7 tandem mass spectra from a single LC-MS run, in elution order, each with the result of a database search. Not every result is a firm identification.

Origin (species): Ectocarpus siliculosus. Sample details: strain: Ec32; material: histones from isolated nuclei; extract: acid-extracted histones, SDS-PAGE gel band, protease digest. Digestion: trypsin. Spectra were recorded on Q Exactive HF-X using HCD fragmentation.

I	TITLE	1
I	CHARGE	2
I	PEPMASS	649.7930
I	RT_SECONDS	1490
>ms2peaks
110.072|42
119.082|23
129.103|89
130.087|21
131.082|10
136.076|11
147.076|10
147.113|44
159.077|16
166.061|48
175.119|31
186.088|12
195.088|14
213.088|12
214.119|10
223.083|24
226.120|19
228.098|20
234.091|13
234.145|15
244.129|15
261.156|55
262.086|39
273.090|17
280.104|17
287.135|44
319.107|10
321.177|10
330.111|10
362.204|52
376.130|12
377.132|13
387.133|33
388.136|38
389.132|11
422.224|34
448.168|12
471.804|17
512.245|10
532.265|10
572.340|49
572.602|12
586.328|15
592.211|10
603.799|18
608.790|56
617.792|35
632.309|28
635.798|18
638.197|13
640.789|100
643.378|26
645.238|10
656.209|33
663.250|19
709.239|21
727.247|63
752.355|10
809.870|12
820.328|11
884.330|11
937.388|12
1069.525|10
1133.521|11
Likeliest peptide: (fo)-HGGM(ox)NDAPLTNK [high, 90%]
Labelled peaks: 147.113 = y1 +K, 261.156 = y2 +N, 362.204 = y3 +T, 572.340 = y5 +PL, 643.378 = y6 +A, 1133.521 = y11, 166.061 = b1 +(fo)-H, 223.083 = b2 +G, 280.104 = b3 +G, 656.209 = b6 +M(ox)ND, 727.247 = b7 +A, 937.388 = b9 +PL, 129.103 = y1-H2O, 130.087 = y1-NH3, 244.129 = y2-NH3, 1069.525 = y11-CH4SO, 592.211 = b6-CH4SO, 638.197 = b6-H2O, 663.250 = b7-CH4SO, 709.239 = b7-H2O, 195.088 = a2, 617.792 = parent-CH4SO 2+, 640.789 = parent-H2O 2+, 234.091 = M(ox)N-CO internal, 262.086 = M(ox)N internal, 319.107 = GM(ox)N internal, 376.130 = GGM(ox)N internal, 110.072 = imm H

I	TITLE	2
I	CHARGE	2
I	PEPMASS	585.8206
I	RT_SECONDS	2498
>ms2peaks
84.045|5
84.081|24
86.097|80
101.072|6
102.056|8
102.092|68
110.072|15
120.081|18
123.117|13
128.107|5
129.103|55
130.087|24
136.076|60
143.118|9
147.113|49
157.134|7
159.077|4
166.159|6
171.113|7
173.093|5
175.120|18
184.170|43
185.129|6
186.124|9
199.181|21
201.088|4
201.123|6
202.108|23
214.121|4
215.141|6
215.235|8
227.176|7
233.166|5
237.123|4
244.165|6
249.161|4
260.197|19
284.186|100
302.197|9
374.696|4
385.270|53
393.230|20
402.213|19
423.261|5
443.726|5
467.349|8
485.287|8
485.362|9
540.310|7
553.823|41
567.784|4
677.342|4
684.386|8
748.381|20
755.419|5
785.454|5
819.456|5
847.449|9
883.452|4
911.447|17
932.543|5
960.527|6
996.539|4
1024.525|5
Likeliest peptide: M(ox)RIPYAYLK [high, 95%]
Labelled peaks: 147.113 = y1 +K, 260.197 = y2 +L, 423.261 = y3 +Y, 677.342 = b5, 748.381 = b6 +A, 374.696 = b6 2+, 911.447 = b7 +Y, 1024.525 = b8 +L, 129.103 = y1-H2O, 130.087 = y1-NH3, 684.386 = b6-CH4SO, 847.449 = b7-CH4SO, 960.527 = b8-CH4SO, 883.452 = a7, 996.539 = a8, 553.823 = parent-CH4SO 2+, 84.081 = imm K-NH3, 86.097 = imm L/I, 136.076 = imm Y

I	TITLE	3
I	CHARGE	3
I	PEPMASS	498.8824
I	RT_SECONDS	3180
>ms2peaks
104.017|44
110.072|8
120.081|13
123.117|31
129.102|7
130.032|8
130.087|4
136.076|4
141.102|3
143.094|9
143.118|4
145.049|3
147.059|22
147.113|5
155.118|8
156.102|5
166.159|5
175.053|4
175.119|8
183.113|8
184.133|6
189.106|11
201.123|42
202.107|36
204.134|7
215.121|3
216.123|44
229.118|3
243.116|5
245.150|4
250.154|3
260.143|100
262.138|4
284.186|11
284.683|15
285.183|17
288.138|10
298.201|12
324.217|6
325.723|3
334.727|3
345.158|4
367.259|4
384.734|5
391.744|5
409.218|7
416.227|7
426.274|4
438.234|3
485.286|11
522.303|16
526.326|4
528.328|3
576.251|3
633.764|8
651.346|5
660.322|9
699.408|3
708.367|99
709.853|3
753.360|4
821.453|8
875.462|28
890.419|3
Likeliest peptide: DIDSC(pam)HWESFGK [low, 40%]
Labelled peaks: 147.113 = y1 +K, 204.134 = y2 +G, 438.234 = y4 +SF, 753.360 = y6 +WE, 890.419 = y7 +H, 576.251 = y9 2+ +SC(pam), 633.764 = y10 2+ +D, 229.118 = b2 +DI, 129.102 = y1-H2O, 130.087 = y1-NH3, 201.123 = a2, 110.072 = imm H, 120.081 = imm F

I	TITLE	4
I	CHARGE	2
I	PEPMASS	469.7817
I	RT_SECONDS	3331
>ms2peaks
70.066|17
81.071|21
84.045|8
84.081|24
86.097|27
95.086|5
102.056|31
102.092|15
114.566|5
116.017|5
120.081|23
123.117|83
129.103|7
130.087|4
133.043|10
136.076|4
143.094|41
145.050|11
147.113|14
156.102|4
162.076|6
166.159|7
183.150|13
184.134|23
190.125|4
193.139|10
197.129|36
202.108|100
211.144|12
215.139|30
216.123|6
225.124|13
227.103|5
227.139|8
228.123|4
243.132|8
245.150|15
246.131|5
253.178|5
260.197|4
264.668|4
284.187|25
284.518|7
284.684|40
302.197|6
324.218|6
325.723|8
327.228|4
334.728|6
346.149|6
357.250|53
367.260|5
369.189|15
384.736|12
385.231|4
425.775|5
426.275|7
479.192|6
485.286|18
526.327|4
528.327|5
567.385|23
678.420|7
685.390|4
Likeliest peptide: ELEPLPLK [very high, 98%]
Labelled peaks: 147.113 = y1 +K, 260.197 = y2 +L, 357.250 = y3 +P, 567.385 = y5 +PL, 243.132 = b2 +EL, 129.103 = y1-H2O, 130.087 = y1-NH3, 678.420 = y6-H2O, 225.124 = b2-H2O, 102.056 = a1, 215.139 = a2, 70.066 = imm P, 84.045 = imm E-H2O, 84.081 = imm K-NH3, 86.097 = imm L/I

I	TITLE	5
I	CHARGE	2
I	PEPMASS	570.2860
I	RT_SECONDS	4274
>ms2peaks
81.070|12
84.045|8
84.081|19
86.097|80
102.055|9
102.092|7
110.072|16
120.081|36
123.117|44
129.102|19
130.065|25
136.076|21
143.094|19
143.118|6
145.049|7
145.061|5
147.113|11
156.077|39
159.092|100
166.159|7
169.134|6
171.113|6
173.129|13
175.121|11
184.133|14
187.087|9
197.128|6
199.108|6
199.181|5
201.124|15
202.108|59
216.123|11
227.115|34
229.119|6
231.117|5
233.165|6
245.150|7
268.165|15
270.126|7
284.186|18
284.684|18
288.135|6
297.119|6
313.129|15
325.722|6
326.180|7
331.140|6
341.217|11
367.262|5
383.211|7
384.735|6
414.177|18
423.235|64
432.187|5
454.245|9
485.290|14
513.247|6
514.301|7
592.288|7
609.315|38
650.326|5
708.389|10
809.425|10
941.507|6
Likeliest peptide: GSWTVWPVAH [very high, 99%]
Labelled peaks: 156.077 = y1 +H, 227.115 = y2 +A, 326.180 = y3 +V, 423.235 = y4 +P, 609.315 = y5 +W, 708.389 = y6 +V, 809.425 = y7 +T, 145.061 = b2 +GS, 331.140 = b3 +W, 432.187 = b4 +T, 313.129 = b3-H2O, 414.177 = b4-H2O, 513.247 = b5-H2O, 268.165 = PVA internal, 383.211 = VWP internal, 454.245 = WPVA internal, 110.072 = imm H, 159.092 = imm W

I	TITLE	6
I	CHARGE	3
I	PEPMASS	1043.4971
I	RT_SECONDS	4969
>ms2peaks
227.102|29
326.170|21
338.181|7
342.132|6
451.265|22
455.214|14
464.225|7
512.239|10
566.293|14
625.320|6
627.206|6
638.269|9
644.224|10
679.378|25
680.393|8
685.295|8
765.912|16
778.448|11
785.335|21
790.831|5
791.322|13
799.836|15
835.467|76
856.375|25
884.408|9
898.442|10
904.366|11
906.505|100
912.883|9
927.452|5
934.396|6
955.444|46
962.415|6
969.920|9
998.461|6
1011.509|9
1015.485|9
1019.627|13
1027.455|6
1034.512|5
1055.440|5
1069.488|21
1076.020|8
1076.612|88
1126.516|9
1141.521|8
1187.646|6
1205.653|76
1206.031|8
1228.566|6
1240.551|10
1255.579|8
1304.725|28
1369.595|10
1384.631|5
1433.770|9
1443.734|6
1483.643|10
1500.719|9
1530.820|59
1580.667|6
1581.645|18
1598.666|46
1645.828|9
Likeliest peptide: APASHC(pam)FAVNGNENDPEVEGIAGVLDLYR [high, 90%]
Labelled peaks: 338.181 = y2 +YR, 451.265 = y3 +L, 566.293 = y4 +D, 679.378 = y5 +L, 778.448 = y6 +V, 835.467 = y7 +G, 906.505 = y8 +A, 1076.612 = y10 +GI, 1205.653 = y11 +E, 1304.725 = y12 +V, 1433.770 = y13 +E, 1530.820 = y14 +P, 765.912 = y14 2+, 1645.828 = y15 +D, 464.225 = b5, 638.269 = b6 +C(pam), 785.335 = b7 +F, 856.375 = b8 +A, 955.444 = b9 +V, 1069.488 = b10 +N, 1126.516 = b11 +G, 1240.551 = b12 +N, 1369.595 = b13 +E, 685.295 = b13 2+, 1483.643 = b14 +N, 1598.666 = b15 +D, 799.836 = b15 2+, 912.883 = b17 2+ +PE, 962.415 = b18 2+ +V, 1055.440 = b20 2+ +EG, 1187.646 = y11-H2O, 1580.667 = b15-H2O, 1581.645 = b15-NH3, 790.831 = b15-H2O 2+, 791.322 = b15-NH3 2+, 904.366 = b17-NH3 2+, 927.452 = a9, 227.102 = PE internal, 326.170 = PEV internal, 342.132 = DPE internal, 455.214 = PEVE internal, 512.239 = PEVEG internal, 625.320 = PEVEGI internal

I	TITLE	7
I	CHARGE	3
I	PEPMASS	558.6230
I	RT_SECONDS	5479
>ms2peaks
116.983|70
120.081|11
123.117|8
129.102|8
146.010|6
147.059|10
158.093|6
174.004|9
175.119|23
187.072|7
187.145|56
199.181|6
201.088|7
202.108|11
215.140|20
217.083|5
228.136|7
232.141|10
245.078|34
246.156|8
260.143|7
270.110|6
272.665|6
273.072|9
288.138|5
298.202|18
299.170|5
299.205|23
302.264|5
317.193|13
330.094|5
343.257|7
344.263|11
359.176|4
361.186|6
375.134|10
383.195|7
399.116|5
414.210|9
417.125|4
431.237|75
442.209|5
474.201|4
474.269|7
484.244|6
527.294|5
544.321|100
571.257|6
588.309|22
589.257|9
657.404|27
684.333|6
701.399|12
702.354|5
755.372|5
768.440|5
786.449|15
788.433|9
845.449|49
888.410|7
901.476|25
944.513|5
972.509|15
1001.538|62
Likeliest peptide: TIAE(me)C(cam)LADEIINAAR [high, 90%]
Labelled peaks: 175.119 = y1 +R, 246.156 = y2 +A, 317.193 = y3 +A, 431.237 = y4 +N, 544.321 = y5 +I, 272.665 = y5 2+, 657.404 = y6 +I, 786.449 = y7 +E, 901.476 = y8 +D, 972.509 = y9 +A, 215.140 = b2 +TI, 702.354 = b6, 888.410 = b8 +AD, 158.093 = y1-NH3, 414.210 = y4-NH3, 527.294 = y5-NH3, 768.440 = y7-H2O, 571.257 = b5-H2O, 755.372 = b7-H2O, 187.145 = a2, 187.072 = AD internal, 217.083 = DE-CO internal, 228.136 = IN internal, 245.078 = DE internal, 299.170 = INA internal, 375.134 = AE(me)C(cam) internal